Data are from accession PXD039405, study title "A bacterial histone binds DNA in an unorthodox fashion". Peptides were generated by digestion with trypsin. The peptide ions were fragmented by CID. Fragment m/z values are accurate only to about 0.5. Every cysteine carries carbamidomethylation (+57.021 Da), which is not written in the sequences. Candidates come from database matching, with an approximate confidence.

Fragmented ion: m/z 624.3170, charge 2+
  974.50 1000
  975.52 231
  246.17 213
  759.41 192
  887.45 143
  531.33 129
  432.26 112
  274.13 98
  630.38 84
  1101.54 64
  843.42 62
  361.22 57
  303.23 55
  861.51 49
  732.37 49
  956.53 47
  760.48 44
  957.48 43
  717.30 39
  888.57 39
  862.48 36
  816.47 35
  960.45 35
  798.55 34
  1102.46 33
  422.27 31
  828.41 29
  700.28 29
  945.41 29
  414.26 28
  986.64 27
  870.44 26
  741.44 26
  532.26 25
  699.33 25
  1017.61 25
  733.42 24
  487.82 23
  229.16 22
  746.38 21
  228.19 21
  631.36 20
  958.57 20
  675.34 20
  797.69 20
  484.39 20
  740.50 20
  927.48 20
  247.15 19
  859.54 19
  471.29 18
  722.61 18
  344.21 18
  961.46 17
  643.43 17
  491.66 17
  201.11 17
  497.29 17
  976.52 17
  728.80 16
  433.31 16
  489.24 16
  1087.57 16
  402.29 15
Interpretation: CISQEVVEGVK
Confidence: 0.99
PTMs: only the fixed ones
Chemical formula: C52H90N14O19S
Monoisotopic mass: 1246.6227 Da
Precursor error: -2.6 ppm
Intensity explained: 78%
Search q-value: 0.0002
Neutral mass: 1246.619 Da
Order not fixed by the main ion series: C1-I2, G9-V10
Fragment ions:
228.19  y2-H2O
229.16  y2-NH3
246.17  y2 or a2
274.13  b2
303.23  y3
361.22  b3
414.26  y4-H2O
432.26  y4
433.31  y4 13C
487.82  y9 2+
489.24  b4
531.33  y5
532.26  y5 13C
630.38  y6
631.36  y6 13C
699.33  b6-H2O
700.28  b6-NH3
717.30  b6
741.44  y7-H2O
759.41  y7
760.48  y7 13C
816.47  b7
870.44  y8-NH3
887.45  y8
888.57  y8 13C
945.41  b8
956.53  y9-H2O
974.50  y9
975.52  y9 13C
1101.54  b10
1102.46  b10 13C